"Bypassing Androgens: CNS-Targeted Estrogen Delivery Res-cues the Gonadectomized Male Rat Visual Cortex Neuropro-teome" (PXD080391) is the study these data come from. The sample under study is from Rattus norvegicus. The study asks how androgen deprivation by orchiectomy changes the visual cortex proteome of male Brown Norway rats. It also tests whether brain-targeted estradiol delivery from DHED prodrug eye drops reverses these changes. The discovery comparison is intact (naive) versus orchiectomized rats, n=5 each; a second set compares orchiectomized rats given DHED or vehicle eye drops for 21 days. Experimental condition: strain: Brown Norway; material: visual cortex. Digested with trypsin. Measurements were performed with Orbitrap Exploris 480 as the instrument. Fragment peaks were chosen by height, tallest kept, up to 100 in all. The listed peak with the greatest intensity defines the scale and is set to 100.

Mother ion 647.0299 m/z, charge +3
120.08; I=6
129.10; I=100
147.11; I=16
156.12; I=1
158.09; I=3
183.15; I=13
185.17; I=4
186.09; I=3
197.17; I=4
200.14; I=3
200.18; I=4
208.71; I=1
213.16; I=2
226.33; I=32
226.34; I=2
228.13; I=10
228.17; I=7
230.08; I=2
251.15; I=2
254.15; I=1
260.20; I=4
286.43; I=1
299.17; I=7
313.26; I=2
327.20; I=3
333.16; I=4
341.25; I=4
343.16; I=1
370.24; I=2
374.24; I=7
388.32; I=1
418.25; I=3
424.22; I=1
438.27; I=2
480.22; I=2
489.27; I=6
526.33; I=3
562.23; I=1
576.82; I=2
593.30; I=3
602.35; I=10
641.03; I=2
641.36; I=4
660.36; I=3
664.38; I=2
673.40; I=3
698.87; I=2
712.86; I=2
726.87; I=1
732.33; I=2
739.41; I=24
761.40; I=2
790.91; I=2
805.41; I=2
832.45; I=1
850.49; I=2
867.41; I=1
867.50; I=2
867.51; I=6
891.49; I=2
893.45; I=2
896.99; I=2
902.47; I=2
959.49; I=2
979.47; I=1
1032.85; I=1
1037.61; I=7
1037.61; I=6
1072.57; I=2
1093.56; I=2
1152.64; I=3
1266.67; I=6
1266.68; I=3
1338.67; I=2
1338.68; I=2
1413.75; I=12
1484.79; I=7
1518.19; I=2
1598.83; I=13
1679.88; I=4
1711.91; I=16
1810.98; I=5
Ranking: {"KVINAFNDGLKHLDNLK": "99%"}
Modified residues: none
Chemical formula: C87H143N25O25
Monoisotopic mass: 1938.0687 Da
Precursor error: -0.4 ppm
Matched intensity: 75%
Bond coverage: 16 of 16
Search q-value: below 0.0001
Order not fixed by the main ion series: none
What each peak is: 120.08 (Imm-F); 129.10 (y1-18); 147.11 (y1); 158.09 (int. NA-28); 185.17 (int. VI-28); 186.09 (int. NA); 200.14 (int. IN-28); 200.18 (a2); 213.16 (int. VI); 228.13 (int. IN); 228.17 (b2); 230.08 (int. ND); 251.15 (int. HL); 260.20 (y2); 299.17 (int. INA); 313.26 (a3); 327.20 (int. VIN); 333.16 (int. NAF); 341.25 (b3); 343.16 (int. LDN); 374.24 (y3); 438.27 (b4-17); 480.22 (int. HLDN); 489.27 (y4); 526.33 (b5); 576.82 (y10^2+); 602.35 (y5); 641.03 (prec-18^3+); 641.36 (prec-17^3+); 660.36 (b12-18^2+); 673.40 (b6); 698.87 (y12-17^2+); 739.41 (y6); 790.91 (y14-18^2+); 867.51 (y7); 896.99 (b16^2+); 902.47 (b8); 959.49 (b9); 1037.61 (y9); 1152.64 (y10); 1266.68 (y11); 1413.75 (y12); 1484.79 (y13); 1598.83 (y14); 1679.88 (b15); 1711.91 (y15); 1810.98 (y16)